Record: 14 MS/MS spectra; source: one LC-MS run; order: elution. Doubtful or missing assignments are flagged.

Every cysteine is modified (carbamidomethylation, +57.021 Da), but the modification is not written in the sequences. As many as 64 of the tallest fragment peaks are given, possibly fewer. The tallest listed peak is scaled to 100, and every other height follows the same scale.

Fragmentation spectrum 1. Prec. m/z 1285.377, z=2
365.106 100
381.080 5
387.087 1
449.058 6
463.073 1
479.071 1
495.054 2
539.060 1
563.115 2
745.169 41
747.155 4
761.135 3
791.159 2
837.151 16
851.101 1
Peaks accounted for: none made
Proposed peptide: unknown

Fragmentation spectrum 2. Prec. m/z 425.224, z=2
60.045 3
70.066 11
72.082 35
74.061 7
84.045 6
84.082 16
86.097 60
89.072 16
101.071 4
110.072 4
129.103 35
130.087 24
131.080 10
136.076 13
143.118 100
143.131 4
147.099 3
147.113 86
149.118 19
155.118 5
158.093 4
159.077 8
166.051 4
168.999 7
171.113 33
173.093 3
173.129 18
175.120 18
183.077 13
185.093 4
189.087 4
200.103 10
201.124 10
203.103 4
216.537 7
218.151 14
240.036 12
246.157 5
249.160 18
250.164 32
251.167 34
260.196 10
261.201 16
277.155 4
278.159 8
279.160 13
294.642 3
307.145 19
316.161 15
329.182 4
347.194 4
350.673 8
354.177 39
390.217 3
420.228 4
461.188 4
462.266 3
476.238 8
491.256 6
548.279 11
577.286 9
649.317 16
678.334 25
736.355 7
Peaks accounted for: 147.11: y1, 218.15: y2, 347.19: y3, 476.24: y4, 577.29: y5, 678.33: y6, 171.11: b2, 129.10: y1-H2O, 130.09: y1-NH3, 201.12: y2-NH3, 329.18: y3-H2O, 143.12: a2, 461.19: internal TTEE, 72.08: imm. V, 74.06: imm. T, 84.05: imm. E-H2O, 84.08: imm. K-NH3
Proposed peptide: AVTTEEAK isolated at M+1
ID confidence: 90%
Also possible: none
PTMs: none | Theoretical neutral mass: 847.4287 Da

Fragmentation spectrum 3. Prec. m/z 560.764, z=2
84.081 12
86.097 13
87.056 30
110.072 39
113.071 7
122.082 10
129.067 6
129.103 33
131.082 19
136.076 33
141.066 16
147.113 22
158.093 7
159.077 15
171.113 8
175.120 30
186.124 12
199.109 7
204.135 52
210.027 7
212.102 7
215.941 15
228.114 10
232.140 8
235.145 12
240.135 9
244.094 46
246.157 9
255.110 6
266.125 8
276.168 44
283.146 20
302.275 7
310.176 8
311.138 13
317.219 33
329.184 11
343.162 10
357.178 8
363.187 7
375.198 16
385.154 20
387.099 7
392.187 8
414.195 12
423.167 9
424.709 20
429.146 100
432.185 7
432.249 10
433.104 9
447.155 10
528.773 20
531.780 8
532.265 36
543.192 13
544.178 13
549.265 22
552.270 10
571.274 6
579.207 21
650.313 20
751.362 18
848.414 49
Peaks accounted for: 175.12: y1, 276.17: y2, 549.27: y5, 650.31: y6, 751.36: y7, 848.41: y8, 424.71: y8++, 159.08: b2, 158.09: y1-NH3, 141.07: b2-H2O, 255.11: b3-H2O, 131.08: a2, 357.18: internal PTTG, 87.06: imm. N
Proposed peptide: GTNPTTGTDTR
ID confidence: 98%
Also possible: none
PTMs: none | Theoretical neutral mass: 1119.5156 Da

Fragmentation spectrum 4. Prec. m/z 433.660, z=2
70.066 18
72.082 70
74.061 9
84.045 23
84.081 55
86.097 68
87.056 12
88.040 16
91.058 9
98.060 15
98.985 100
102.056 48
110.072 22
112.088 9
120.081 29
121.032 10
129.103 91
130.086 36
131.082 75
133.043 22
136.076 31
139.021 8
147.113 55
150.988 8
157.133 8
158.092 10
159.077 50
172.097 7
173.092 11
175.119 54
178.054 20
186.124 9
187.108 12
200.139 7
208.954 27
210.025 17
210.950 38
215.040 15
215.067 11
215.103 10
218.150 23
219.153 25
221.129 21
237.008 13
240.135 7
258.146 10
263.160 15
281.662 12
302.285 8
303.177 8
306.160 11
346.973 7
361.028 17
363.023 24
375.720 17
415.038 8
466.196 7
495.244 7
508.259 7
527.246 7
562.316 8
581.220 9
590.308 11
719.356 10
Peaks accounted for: none made
Proposed peptide: not identified

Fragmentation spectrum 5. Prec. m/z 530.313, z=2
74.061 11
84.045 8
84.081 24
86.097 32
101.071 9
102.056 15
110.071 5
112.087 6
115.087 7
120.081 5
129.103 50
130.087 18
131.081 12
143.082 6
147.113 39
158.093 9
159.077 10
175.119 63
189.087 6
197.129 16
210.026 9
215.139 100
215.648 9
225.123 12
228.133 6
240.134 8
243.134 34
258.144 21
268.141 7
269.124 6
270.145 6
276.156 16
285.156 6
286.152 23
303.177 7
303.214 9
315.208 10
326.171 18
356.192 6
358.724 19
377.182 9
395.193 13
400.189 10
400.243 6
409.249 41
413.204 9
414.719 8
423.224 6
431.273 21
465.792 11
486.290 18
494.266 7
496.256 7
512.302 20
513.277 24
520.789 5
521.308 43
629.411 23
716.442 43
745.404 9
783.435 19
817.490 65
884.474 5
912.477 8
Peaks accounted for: 175.12: y1, 303.21: y2, 431.27: y3, 629.41: y5, 315.21: y5++, 716.44: y6, 358.72: y6++, 817.49: y7, 409.25: y7++, 465.79: y8++, 243.13: b2, 158.09: y1-NH3, 400.24: y7-H2O++, 225.12: b2-H2O, 326.17: b3-H2O, 413.20: b4-H2O, 102.06: a1, 215.14: a2, 521.31: precursor-H2O++, 189.09: internal TS, 228.13: internal VQ, 74.06: imm. T, 84.05: imm. E-H2O, 84.08: imm. K-NH3, 86.10: imm. L/I, 101.07: imm. Q, 112.09: imm. R-NH3
Proposed peptide: ELTSVVQKR
ID confidence: 95%
Also possible: none
PTMs: none | Theoretical neutral mass: 1058.6084 Da

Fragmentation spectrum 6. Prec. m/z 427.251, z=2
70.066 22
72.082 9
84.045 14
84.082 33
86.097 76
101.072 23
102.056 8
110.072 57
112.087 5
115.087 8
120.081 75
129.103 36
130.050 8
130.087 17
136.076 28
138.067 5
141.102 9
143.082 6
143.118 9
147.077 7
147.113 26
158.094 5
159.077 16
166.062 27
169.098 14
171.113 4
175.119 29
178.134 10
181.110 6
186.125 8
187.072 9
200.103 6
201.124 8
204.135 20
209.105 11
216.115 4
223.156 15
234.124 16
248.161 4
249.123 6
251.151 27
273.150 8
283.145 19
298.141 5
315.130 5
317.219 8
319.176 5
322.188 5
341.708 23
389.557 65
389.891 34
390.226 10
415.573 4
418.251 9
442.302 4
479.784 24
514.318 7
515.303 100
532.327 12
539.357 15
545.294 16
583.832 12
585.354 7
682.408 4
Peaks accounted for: none made
Proposed peptide: unidentified

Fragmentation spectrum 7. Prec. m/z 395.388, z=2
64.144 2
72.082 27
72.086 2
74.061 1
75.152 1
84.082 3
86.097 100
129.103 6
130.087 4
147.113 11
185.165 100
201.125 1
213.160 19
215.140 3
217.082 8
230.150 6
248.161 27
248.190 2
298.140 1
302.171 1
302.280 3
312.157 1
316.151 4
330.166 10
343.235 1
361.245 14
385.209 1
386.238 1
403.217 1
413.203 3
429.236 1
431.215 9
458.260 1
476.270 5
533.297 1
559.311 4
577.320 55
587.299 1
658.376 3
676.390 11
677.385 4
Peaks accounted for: none made
Proposed peptide: none found

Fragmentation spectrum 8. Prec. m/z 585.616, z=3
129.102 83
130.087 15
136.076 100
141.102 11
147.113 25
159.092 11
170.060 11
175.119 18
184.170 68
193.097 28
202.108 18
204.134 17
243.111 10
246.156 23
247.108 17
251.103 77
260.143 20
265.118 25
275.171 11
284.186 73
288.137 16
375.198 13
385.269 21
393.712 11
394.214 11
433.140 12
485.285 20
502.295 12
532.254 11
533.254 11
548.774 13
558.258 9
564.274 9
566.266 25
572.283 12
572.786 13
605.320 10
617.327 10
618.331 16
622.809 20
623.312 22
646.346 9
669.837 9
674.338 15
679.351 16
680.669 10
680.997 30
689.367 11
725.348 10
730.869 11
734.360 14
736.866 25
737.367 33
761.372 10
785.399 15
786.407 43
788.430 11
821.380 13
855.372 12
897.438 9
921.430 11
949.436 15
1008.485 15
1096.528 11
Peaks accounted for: 175.12: y1, 246.16: y2, 572.28: y4, 669.84: y11++, 734.36: y12++, 1096.53: b9, 548.77: b9++, 725.35: y12-H2O++, 136.08: imm. Y
Proposed peptide: MREAFLGYQSYYAR
ID confidence: 30%
Also possible: none

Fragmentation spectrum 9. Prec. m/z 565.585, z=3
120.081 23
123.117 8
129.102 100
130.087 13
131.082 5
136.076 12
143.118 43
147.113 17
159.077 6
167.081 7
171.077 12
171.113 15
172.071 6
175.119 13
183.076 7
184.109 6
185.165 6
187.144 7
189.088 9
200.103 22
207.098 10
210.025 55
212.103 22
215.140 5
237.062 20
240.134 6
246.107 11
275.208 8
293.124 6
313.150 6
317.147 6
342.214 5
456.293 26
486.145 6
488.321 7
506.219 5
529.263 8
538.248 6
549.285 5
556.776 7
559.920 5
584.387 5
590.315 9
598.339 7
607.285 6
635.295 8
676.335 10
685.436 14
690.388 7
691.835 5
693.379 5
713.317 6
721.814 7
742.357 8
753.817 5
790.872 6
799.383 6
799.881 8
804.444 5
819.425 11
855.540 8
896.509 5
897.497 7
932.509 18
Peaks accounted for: 207.10: y2, 171.11: b2, 529.26: b5, 676.34: b6, 607.29: b10++, 189.09: y2-H2O, 246.11: y3-H2O, 317.15: y4-H2O, 753.82: y13-H2O++, 143.12: a2, 559.92: precursor-NH3+++, 120.08: imm. F
Proposed peptide: AVKDDFM(ox)DKFM(ox)AGTS
ID confidence: 75%
Also possible: none

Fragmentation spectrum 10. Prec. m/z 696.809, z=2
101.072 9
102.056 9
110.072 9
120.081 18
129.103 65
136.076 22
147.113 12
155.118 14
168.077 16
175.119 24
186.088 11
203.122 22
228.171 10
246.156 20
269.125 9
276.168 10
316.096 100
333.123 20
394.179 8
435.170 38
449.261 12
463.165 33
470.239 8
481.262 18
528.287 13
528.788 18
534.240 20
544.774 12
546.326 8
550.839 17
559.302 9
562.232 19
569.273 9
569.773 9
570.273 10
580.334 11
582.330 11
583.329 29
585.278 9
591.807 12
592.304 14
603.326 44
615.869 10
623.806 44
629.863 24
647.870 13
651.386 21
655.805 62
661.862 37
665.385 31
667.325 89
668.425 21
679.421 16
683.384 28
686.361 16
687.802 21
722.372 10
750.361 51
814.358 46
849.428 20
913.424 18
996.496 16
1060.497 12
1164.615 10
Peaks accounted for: none made
Proposed peptide: unidentified

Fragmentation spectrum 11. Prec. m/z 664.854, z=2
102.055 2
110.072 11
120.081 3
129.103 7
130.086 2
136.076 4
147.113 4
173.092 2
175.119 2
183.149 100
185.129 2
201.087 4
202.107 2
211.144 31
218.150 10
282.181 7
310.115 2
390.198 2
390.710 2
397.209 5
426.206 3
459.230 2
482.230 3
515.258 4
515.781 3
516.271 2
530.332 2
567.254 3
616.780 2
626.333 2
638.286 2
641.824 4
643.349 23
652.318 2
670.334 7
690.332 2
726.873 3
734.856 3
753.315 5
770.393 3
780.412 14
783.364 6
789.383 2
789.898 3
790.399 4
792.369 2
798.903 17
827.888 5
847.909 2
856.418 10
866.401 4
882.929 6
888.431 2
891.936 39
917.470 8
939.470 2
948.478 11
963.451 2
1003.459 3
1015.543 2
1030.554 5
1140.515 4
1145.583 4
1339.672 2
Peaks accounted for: 147.11: y1, 218.15: y2, 530.33: y5, 1015.54: y9, 201.09: b2, 129.10: y1-H2O, 130.09: y1-NH3, 102.06: a1, 173.09: a2
Proposed peptide: EALDEQLALQAK
ID confidence: 55%
Also possible: none

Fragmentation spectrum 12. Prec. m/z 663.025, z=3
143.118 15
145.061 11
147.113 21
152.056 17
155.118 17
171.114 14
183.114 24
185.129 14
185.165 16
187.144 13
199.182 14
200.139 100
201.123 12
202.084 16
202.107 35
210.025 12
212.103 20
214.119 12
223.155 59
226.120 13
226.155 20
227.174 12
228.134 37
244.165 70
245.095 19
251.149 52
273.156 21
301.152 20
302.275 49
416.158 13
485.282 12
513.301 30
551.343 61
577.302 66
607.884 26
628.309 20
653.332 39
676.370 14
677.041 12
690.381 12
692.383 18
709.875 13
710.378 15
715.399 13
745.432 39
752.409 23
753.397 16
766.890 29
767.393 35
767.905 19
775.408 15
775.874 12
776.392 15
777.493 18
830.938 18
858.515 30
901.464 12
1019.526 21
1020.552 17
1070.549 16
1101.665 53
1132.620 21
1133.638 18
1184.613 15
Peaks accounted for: 147.11: y1, 577.30: y5, 690.38: y6, 1019.53: y9, 1132.62: y10, 830.94: y14++, 228.13: b2, 1184.61: b10, 513.30: y5-CH4SO, 901.46: y8-NH3, 200.14: a2, 416.16: internal DYH
Proposed peptide: NLVDYHLITDLLPM(ox)VSK
ID confidence: 80%
Also possible: none

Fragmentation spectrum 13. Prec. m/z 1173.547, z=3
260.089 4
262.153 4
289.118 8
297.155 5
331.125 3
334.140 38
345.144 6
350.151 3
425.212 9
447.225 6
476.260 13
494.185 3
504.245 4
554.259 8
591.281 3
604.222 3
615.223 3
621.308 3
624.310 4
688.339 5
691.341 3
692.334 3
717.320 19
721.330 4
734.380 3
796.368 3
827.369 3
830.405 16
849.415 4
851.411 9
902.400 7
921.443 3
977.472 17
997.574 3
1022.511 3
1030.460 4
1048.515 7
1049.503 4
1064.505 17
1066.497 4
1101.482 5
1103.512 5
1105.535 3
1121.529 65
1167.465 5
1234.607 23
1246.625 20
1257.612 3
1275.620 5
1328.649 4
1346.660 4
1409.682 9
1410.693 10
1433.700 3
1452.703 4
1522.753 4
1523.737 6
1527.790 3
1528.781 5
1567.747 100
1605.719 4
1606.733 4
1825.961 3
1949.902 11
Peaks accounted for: none made
Proposed peptide: no peptide assigned

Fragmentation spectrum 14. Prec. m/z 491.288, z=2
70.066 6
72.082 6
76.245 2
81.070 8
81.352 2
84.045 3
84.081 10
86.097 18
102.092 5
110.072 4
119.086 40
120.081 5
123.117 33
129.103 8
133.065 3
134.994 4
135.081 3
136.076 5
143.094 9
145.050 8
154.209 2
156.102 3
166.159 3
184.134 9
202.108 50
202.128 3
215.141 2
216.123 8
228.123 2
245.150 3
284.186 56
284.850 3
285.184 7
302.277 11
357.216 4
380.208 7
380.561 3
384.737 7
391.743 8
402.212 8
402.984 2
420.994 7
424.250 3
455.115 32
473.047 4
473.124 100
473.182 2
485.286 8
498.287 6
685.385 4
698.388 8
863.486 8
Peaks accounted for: none made
Proposed peptide: none found

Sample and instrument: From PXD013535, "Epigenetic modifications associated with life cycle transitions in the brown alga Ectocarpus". The sample was taken from Ectocarpus siliculosus. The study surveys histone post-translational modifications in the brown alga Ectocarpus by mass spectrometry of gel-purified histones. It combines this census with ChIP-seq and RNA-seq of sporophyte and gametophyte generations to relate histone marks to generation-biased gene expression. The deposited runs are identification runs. Conditions of this sample: strain: Ec32; material: histones from isolated nuclei; extract: acid-extracted histones, SDS-PAGE gel band, protease digest. For digestion, trypsin was used. Spectra were recorded on Q Exactive HF-X using HCD fragmentation.